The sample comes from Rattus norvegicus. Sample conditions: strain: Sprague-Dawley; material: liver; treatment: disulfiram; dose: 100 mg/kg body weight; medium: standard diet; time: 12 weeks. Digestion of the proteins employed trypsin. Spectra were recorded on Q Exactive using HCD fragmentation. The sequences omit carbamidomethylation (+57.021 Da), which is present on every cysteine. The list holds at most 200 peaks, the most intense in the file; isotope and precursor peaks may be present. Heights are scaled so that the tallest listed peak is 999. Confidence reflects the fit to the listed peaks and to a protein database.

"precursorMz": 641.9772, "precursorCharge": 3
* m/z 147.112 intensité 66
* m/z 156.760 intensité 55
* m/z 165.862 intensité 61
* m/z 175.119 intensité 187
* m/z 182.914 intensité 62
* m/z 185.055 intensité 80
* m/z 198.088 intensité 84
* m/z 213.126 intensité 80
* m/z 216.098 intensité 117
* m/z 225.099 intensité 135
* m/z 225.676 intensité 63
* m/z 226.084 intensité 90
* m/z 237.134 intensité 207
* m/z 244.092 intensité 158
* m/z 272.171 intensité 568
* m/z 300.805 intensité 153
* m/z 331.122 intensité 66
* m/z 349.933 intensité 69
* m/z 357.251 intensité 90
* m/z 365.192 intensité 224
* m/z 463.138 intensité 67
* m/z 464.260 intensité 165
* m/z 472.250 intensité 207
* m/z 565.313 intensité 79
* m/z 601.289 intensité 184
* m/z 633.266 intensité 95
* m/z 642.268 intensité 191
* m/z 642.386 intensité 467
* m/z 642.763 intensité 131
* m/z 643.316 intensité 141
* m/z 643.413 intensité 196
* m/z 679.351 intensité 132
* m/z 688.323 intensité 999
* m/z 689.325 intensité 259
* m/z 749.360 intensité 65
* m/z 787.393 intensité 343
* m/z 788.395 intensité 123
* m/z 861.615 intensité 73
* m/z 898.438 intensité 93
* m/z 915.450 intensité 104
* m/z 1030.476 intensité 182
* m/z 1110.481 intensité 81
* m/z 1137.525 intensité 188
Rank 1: VHQVTNSQDQVSEAEPR (confident, 99%)
Mods: none; Elemental formula: C78H126N26O31; Error: +0.8 ppm; Organism: Rattus norvegicus; Residues the ladder does not order: V1-H2, S7-Q8, A14-E15
What each peak is:
175.12: y1
272.17: y2
472.25: y4
601.29: y5
688.32: y6
787.39: y7
915.45: y8
1030.48: y9
237.13: b2
365.19: b3
464.26: b4
565.31: b5
679.35: b6
1137.53: b10
749.36: b7-NH3
198.09: internal TN-H2O
216.10: internal TN
244.09: internal QD
331.12: internal SQD
689.33: y6 iso1
788.40: y7 iso1